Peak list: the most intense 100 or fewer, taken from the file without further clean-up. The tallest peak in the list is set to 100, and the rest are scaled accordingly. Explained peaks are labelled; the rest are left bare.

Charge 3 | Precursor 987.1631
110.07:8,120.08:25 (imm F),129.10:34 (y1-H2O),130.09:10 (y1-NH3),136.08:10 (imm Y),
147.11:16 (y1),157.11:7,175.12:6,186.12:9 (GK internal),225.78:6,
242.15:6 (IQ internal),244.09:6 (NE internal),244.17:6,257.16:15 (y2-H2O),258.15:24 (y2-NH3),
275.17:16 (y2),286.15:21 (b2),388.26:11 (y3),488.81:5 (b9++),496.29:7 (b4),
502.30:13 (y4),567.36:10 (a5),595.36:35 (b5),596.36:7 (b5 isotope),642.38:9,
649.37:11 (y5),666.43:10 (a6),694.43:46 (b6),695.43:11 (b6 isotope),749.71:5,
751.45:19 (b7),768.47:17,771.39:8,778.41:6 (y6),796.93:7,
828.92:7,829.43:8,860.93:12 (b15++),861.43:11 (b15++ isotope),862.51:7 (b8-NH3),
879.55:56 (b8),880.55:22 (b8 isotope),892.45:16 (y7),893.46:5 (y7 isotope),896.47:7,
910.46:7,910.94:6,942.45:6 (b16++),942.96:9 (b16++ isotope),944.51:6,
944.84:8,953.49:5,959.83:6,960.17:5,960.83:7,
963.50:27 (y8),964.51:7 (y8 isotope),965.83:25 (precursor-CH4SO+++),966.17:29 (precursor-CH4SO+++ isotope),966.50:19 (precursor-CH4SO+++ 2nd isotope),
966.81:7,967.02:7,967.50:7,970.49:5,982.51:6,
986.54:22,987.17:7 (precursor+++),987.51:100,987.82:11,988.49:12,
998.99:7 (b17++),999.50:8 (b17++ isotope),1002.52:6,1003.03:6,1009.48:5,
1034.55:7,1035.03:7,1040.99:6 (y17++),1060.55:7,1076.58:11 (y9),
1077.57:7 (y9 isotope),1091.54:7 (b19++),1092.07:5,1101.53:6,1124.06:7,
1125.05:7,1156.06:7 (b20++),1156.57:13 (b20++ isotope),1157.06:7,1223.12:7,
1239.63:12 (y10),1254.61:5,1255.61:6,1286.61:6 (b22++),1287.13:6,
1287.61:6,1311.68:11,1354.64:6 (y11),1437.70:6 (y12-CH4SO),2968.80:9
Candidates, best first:
* REPLVVGKPSTFM(ox)M(ox)DYLANEFNIQK (confidence 99%)
Elemental formula: C132H207N33O40S2
Theoretical neutral mass: 2958.4620 Da
Precursor error: +1.9 ppm
Cleavages seen: 18 of 24
Order taken from the database: R1-E2, P3-L4, S10-M14

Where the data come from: The proteins were cleaved with trypsin. Ion dissociation was performed by HCD.